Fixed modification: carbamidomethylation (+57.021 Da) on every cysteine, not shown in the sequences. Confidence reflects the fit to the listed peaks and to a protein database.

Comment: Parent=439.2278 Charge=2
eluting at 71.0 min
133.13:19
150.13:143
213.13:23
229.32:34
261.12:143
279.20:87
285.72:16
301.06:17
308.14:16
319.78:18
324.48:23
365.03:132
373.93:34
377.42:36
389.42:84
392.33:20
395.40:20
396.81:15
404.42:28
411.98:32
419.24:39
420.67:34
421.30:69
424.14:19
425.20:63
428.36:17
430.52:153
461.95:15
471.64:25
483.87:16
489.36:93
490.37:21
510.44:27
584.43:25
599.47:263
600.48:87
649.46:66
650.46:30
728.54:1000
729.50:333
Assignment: IQFPIEM (fairly confident)
Theoretical neutral mass: 876.4415 Da
Error: -0.5 ppm
Share of listed intensity explained: 73%
Observed mass: 876.441 Da
Interpreted peaks:
133.13:19 [?]
150.13:143 [y(1)]
213.13:23 [?]
229.32:34 [?]
261.12:143 [y(2)-H2O]
279.20:87 [y(2)]
285.72:16 [?]
301.06:17 [?]
308.14:16 [?]
319.78:18 [?]
324.48:23 [?]
365.03:132 [?]
373.93:34 [?]
377.42:36 [?]
389.42:84 [b(3)]
392.33:20 [y(3)]
395.40:20 [?]
396.81:15 [?]
404.42:28 [?]
411.98:32 [?]
419.24:39 [?]
420.67:34 [?]
421.30:69 [?]
424.14:19 [?]
425.20:63 [?]
428.36:17 [?]
430.52:153 [parent-H2O^2]
461.95:15 [?]
471.64:25 [?]
483.87:16 [?]
489.36:93 [y(4)]
490.37:21 [y(4) iso1]
510.44:27 [?]
584.43:25 [?]
599.47:263 [b(5)]
600.48:87 [b(5) iso1]
649.46:66 [?]
650.46:30 [?]
728.54:1000 [b(6)]
729.50:333 [b(6) iso1]

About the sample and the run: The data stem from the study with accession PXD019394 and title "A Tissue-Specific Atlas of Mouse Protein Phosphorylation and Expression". Species: Mus musculus. Sample conditions: run type: fraction series; material: brain; extract: whole proteome, in-gel tryptic digest; fraction: 4. Proteolysis: trypsin. Precursors were fragmented using CID; instrument: LTQ Orbitrap. Low-resolution MS/MS; allow 0.5 m/z on fragment masses.